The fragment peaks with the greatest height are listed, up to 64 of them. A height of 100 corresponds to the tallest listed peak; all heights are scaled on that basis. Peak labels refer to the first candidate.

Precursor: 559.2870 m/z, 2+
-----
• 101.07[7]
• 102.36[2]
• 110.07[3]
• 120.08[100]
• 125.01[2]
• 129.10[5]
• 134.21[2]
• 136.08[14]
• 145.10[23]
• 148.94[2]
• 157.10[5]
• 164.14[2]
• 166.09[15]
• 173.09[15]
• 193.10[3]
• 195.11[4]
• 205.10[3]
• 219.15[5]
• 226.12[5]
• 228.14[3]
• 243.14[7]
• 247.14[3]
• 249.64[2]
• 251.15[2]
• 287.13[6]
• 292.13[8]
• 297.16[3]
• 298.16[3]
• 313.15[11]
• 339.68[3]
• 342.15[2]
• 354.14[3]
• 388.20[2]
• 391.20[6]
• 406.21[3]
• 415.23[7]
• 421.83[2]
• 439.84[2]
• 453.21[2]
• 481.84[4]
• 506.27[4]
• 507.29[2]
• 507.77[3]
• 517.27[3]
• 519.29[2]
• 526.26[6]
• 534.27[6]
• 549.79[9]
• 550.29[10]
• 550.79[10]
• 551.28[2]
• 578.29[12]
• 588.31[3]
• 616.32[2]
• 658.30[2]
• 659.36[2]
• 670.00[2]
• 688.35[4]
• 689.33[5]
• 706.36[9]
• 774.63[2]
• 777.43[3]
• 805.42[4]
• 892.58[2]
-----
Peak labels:
mz,ion
166.09,y1 +F
313.15,y2 +F
173.09,b2 +TA
287.13,b3 +N
415.23,b4 +K
578.29,b5 +Y
706.36,b6 +Q
805.42,b7 +V
688.35,b6-18
689.33,b6-17
145.10,a2
777.43,a7
219.15,int VF-28
228.14,int QV
243.14,int NK
247.14,int VF
292.13,int YQ
391.20,int YQV
406.21,int NKY
519.29,int KYQV
534.27,int NKYQ
101.07,imm(Q)
120.08,imm(F)
136.08,imm(Y)
Best hit: TANKYQVFF
Conf.: 0.99
Precursor mass error: -0.8 ppm; Intensity explained: 67%; Cleavages seen: 7 of 8; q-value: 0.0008; From protein: Hepatoma-derived growth factor (HDGF, P51858); Protein's organism: Homo sapiens; Measured neutral mass: 1116.559 Da; Residues the ladder does not order: T1-A2

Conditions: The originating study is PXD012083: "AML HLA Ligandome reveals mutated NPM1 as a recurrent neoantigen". organism=Homo sapiens. Recorded for this sample: material: peripheral blood mononuclear cells; clinical group: acute myeloid leukemia; extract: HLA-bound peptides (immunoprecipitation). Data were acquired on peptides that had not been treated with a protease. Fragmentation mode: HCD.